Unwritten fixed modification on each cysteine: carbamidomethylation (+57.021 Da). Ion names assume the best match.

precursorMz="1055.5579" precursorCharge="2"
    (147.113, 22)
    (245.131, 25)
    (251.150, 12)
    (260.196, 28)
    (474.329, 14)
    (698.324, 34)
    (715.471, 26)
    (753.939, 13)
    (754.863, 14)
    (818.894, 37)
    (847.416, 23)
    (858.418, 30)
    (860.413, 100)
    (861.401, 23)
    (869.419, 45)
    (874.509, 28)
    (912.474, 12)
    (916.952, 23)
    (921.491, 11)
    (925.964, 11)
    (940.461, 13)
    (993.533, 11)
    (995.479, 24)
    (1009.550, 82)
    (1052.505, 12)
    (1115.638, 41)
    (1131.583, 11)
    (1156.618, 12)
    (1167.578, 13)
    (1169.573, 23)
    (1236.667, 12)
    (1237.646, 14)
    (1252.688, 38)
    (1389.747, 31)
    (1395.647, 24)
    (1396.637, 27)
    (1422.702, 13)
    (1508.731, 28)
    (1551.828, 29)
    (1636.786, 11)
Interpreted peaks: y1 at 147.113, y2 at 260.196, y4 at 474.329, y6 at 715.471, y10 at 1115.638, y11 at 1252.688, y12 at 1389.747, b2 at 245.131, b7 at 858.418, b8 at 995.479, b9 at 1052.505, b12 at 1395.647, b12 2+ at 698.324, b13 at 1508.731, b13 2+ at 754.863, b14 at 1636.786, b14 2+ at 818.894, b15 2+ at 869.419, b16 2+ at 925.964, b15-H2O 2+ at 860.413, b16-H2O 2+ at 916.952, LH internal at 251.150
Ranked matches: {"MLFESLHHGLDDIQTLIK": "secure, 99%"}
PTMs: none
Molecular formula: C95H152N24O28S
Precursor error: +4.0 ppm
Intensity explained: 63%
Bonds covered: 11 of 17
Observed mass: 2109.101 Da
Residues the ladder does not order: M1-L2, F3-L6, L10-D12

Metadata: Origin (species): Homo sapiens. Deep proteome profiling of two hepatocellular carcinoma cell lines, Hep3B and MHCC97H, for the Chinese Human Proteome Project covering chromosomes 1, 8 and 20. Each cell line lysate was digested and separated into 24 fractions, and each was analysed in two technical replicates. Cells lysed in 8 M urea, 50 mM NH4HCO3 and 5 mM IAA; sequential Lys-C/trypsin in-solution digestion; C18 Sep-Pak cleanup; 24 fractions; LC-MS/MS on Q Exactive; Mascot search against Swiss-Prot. The sample: run type: fraction series; strain: Hep3B; material: cells; health: hepatocellular carcinoma; method: Q Exactive, data-dependent LC-MS/MS; fraction: fraction 16. Fragmentation was done with HCD.